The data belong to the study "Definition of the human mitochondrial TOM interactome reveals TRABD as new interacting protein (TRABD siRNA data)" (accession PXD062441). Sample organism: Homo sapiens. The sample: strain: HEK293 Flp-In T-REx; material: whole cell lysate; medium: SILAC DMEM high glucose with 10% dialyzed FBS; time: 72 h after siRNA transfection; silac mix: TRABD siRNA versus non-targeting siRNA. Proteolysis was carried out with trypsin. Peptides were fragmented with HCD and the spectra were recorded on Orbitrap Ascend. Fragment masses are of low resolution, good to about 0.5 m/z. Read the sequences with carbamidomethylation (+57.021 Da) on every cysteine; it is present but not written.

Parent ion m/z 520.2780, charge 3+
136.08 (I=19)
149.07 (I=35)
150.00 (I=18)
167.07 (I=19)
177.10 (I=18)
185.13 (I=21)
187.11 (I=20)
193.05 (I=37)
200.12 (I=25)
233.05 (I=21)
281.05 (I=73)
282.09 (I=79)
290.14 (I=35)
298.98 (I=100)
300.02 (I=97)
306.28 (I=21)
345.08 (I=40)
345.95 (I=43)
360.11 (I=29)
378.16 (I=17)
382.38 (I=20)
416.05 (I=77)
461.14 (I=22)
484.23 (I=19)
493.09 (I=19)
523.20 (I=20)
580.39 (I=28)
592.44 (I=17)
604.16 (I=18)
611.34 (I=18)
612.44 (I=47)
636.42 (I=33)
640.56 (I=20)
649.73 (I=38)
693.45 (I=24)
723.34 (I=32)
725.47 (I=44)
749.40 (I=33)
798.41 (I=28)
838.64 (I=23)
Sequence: IFDSEEILAGYK[Label:13C(6)15N(2)]R[Label:13C(6)15N(4)] [confident, 99%]
Modified residues: a heavy SILAC label on K12 and a heavy SILAC label on R13
Calculated mass: 1557.8158 Da
Mass error: -2.3 ppm
Cleavages seen: 6 of 12
Species: Homo sapiens
Residues the ladder does not order: D3-E6, A9-K12
What each peak is: 136.08: imm. Y, 185.13: y1, 484.23: y3 or y8^2, 592.44: y10^2 or b5, 612.44: y5, 649.73: y11^2, 723.34: y12^2, 725.47: y6, 838.64: y7